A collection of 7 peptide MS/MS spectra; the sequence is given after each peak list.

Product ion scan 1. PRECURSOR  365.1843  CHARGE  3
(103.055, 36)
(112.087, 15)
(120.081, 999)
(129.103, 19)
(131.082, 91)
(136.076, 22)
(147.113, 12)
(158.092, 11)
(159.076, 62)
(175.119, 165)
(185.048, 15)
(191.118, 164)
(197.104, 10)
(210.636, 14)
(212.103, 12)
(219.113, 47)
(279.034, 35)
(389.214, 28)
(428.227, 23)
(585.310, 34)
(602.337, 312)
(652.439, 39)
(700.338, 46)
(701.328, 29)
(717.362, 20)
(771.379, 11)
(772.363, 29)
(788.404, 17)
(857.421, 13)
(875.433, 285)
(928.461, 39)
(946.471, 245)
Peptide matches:
#1 FASADGRVDR (99%)
Fragment matches: 175.119 is y1 +R, 389.214 is y3 +VD, 602.337 is y5 +GR, 717.362 is y6 +D, 788.404 is y7 +A, 875.433 is y8 +S, 946.471 is y9 +A, 219.113 is b2 +FA, 158.092 is y1-NH3, 585.310 is y5-NH3, 700.338 is y6-NH3, 771.379 is y7-NH3, 857.421 is y8-H2O, 928.461 is y9-H2O, 191.118 is a2, 131.082 is int AS-CO, 159.076 is int AS, 428.227 is int DGRV, 112.087 is immonium R-NH3, 120.081 is immonium F

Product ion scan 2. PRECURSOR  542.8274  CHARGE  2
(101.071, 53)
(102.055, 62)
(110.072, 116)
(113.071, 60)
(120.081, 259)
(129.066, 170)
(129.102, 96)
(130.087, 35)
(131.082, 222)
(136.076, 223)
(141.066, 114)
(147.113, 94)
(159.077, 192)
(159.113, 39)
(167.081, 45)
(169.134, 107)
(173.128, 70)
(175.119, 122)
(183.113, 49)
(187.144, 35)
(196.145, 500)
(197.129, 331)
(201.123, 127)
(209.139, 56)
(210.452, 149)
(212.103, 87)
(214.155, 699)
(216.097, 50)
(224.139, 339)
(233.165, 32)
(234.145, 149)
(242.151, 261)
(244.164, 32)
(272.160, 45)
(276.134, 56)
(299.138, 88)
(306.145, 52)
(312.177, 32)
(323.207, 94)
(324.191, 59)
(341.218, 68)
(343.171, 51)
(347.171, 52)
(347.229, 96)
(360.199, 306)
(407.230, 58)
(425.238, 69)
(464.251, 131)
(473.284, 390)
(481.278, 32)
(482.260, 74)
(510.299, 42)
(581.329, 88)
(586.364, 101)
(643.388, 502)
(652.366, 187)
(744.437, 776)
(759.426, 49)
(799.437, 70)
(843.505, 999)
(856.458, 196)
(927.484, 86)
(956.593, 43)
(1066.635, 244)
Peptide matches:
#1 QIVTGIIGAGR (99%)
Fragment matches: 175.119 is y1 +R, 360.199 is y4 +GAG, 473.284 is y5 +I, 586.364 is y6 +I, 643.388 is y7 +G, 744.437 is y8 +T, 843.505 is y9 +V, 956.593 is y10 +I, 242.151 is b2 +QI, 341.218 is b3 +V, 343.171 is y4-NH3, 224.139 is b2-H2O, 323.207 is b3-H2O, 324.191 is b3-NH3, 425.238 is b4-NH3, 481.278 is b5-H2O, 482.260 is b5-NH3, 101.071 is a1, 214.155 is a2, 129.066 is int GA, 131.082 is int TG-CO, 141.066 is int TG-H2O, 159.077 is int TG, 173.128 is int VT-CO, 183.113 is int VT-H2O, 201.123 is int VT, 272.160 is int TGI

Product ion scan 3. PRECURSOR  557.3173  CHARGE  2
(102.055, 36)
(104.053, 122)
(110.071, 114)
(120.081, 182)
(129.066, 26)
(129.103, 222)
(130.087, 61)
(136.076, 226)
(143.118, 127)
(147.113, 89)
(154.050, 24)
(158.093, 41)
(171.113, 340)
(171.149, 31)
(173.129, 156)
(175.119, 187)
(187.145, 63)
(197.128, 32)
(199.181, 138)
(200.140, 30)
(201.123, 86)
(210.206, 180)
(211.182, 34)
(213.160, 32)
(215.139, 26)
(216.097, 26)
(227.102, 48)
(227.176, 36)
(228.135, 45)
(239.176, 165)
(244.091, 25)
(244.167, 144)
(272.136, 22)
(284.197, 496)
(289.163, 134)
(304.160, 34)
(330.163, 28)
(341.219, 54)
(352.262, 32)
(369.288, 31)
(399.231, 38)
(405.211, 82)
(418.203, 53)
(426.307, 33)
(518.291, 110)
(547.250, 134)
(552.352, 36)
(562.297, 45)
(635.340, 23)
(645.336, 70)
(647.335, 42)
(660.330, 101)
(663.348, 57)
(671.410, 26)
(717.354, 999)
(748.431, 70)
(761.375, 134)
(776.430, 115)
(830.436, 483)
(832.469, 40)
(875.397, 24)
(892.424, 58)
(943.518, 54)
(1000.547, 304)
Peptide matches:
#1 IGLLGLEENR (99%)
Fragment matches: 175.119 is y1 +R, 289.163 is y2 +N, 418.203 is y3 +E, 547.250 is y4 +E, 660.330 is y5 +L, 717.354 is y6 +G, 830.436 is y7 +L, 943.518 is y8 +L, 1000.547 is y9 +G, 171.113 is b2 +IG, 284.197 is b3 +L, 158.093 is y1-NH3, 272.136 is y2-NH3, 143.118 is a2, 199.181 is int LL-CO, 216.097 is int EN-CO, 227.176 is int LL, 244.091 is int EN, 341.219 is int GLLG, 102.055 is immonium E

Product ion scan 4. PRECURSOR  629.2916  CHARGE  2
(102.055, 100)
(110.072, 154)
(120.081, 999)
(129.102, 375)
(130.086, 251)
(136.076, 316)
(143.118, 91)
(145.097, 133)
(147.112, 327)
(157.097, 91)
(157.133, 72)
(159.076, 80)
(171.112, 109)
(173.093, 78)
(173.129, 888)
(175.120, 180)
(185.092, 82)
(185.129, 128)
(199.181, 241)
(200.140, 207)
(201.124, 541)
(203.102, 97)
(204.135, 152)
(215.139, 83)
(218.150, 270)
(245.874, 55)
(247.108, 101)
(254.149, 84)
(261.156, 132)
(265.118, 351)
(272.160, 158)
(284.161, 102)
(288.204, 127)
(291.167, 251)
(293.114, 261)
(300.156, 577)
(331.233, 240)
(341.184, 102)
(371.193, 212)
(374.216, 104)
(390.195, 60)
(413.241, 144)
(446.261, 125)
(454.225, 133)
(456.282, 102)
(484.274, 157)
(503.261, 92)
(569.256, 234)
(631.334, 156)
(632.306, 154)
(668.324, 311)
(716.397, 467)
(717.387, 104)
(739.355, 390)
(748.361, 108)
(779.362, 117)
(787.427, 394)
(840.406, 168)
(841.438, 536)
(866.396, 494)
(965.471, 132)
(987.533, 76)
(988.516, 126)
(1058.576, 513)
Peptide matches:
#1 EYVSFEEAAGR (99%)
Fragment matches: 175.120 is y1 +R, 374.216 is y4 +AAG, 503.261 is y5 +E, 632.306 is y6 +E, 779.362 is y7 +F, 390.195 is y7++, 866.396 is y8 +S, 965.471 is y9 +V, 293.114 is b2 +EY, 102.055 is a1, 265.118 is a2, 120.081 is immonium F, 136.076 is immonium Y

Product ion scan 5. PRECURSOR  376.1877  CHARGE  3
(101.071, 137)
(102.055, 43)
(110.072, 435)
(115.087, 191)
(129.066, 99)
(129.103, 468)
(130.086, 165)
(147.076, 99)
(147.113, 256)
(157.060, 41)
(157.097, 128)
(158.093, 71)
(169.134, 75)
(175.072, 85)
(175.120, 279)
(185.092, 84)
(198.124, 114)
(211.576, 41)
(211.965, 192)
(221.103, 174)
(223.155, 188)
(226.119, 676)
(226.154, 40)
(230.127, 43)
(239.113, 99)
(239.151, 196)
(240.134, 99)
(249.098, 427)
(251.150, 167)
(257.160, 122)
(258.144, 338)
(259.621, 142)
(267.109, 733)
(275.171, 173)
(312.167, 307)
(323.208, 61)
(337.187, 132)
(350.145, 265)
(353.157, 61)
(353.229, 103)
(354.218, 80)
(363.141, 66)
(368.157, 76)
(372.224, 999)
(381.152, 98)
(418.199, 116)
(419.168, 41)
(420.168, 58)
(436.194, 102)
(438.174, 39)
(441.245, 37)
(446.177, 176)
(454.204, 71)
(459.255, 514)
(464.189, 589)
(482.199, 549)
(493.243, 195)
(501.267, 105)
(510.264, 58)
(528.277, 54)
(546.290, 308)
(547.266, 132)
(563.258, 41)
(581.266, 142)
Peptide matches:
#1 EHTNVSSPQK (99%)
Fragment matches: 147.113 is y1 +K, 275.171 is y2 +Q, 372.224 is y3 +P, 459.255 is y4 +S, 546.290 is y5 +S, 267.109 is b2 +EH, 368.157 is b3 +T, 482.199 is b4 +N, 581.266 is b5 +V, 129.103 is y1-H2O, 130.086 is y1-NH3, 257.160 is y2-H2O, 258.144 is y2-NH3, 441.245 is y4-H2O, 528.277 is y5-H2O, 249.098 is b2-H2O, 350.145 is b3-H2O, 464.189 is b4-H2O, 563.258 is b5-H2O, 102.055 is a1, 239.113 is a2, 454.204 is a4, 147.076 is int SS-CO, 157.060 is int SS-H2O, 157.097 is int SP-CO, 175.072 is int SS, 185.092 is int SP, 198.124 is int PQ-CO, 226.119 is int PQ, 353.157 is int HTN, 101.071 is immonium Q, 110.072 is immonium H

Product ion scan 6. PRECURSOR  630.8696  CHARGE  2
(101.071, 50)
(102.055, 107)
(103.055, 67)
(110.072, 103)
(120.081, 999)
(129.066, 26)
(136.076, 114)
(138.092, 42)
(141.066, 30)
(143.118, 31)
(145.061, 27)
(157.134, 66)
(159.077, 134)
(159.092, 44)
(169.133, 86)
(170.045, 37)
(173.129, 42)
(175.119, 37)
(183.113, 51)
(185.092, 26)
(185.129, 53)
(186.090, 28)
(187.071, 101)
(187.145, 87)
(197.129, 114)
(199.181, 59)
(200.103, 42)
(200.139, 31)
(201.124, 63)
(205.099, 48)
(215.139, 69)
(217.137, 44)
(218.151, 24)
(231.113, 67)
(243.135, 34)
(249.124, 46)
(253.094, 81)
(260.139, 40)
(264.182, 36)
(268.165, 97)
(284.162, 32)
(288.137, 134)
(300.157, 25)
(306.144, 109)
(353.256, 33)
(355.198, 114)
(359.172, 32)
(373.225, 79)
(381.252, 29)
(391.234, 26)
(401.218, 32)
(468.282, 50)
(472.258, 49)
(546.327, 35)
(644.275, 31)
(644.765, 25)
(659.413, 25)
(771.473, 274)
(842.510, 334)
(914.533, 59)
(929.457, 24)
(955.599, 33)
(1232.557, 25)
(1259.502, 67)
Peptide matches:
#1 FGTIAGVANVLAK (90%)
Fragment matches: 218.151 is y2 +AK, 771.473 is y8, 842.510 is y9 +A, 955.599 is y10 +I, 205.099 is b2 +FG, 306.144 is b3 +T, 200.139 is y2-H2O, 201.124 is y2-NH3, 288.137 is b3-H2O, 401.218 is b4-H2O, 472.258 is b5-H2O, 101.071 is int AG-CO, 129.066 is int AG, 141.066 is int GT-H2O, 157.134 is int IA-CO, 159.077 is int GT, 185.129 is int IA, 186.090 is int AN, 187.145 is int TI-CO, 197.129 is int TI-H2O, 215.139 is int TI, 120.081 is immonium F

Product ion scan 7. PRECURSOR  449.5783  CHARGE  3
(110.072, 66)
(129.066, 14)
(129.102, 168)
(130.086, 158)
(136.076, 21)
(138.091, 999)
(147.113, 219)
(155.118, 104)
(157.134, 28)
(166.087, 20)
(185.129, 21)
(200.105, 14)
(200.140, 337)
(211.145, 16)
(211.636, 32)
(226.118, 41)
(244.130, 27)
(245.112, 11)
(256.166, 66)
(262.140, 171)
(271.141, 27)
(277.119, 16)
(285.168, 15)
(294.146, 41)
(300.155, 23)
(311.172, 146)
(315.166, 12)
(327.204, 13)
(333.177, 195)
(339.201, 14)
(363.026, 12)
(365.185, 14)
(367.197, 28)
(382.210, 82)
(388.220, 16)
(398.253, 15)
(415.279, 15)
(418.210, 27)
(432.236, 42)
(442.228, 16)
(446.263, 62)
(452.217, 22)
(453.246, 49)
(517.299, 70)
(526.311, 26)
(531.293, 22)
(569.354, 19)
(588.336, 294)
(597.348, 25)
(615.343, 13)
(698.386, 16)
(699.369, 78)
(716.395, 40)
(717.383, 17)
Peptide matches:
#1 RQLQAAGGISAM(+15.99)K (90%)
Fragment matches: 147.113 is y1 +K, 294.146 is y2 +M(+15.99), 365.185 is y3 +A, 452.217 is y4 +S, 285.168 is b2 +RQ, 398.253 is b3 +L, 526.311 is b4 +Q, 597.348 is b5 +A, 129.102 is y1-H2O, 130.086 is y1-NH3, 277.119 is y2-NH3, 388.220 is y4-CH4SO, 615.343 is y7-CH4SO, 569.354 is a5

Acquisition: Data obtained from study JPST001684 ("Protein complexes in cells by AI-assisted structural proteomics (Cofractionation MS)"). The sample under study is from Bacillus subtilis subsp. subtilis str. 168. The peptides come from proteins digested with trypsin. MS instrument: Q Exactive.